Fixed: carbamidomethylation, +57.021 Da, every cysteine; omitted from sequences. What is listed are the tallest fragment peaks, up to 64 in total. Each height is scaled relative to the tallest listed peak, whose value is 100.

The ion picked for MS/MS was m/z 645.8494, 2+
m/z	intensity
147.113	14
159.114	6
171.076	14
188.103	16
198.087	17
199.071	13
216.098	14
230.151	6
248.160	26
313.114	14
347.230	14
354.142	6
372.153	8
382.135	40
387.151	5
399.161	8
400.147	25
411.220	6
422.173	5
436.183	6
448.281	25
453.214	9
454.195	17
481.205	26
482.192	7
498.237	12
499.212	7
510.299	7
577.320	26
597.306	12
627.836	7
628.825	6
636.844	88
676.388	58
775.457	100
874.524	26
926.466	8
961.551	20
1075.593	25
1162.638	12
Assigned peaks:
147.11 → y1
248.16 → y2
347.23 → y3
448.28 → y4
577.32 → y5
676.39 → y6
775.46 → y7
874.52 → y8
961.55 → y9
1075.59 → y10
1162.64 → y11
216.10 → b2
230.15 → y2-H2O
198.09 → b2-H2O
199.07 → b2-NH3
313.11 → b3-NH3
399.16 → b4-H2O
400.15 → b4-NH3
498.24 → b5-H2O
499.21 → b5-NH3
597.31 → b6-H2O
926.47 → b9-H2O
188.10 → a2
636.84 → p-H2O++
Suggested sequence: QSNSVVVETVTK
P(correct): 0.99
Modifications: none
Explained intensity: 77%
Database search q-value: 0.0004
Protein match: Filamin-A (BV898_02899, A0A1W0X6M3)
Location: 2643-2654
Neutral mass: 1289.684 Da

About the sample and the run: The study covers Ramazzottius varieornatus and Hypsibius exemplaris. The sample: material: storage cells; treatment: starved 48 h. Protein digestion was performed with trypsin. Mass spectrometer: Orbitrap Exploris 480. Fragmentation method: HCD.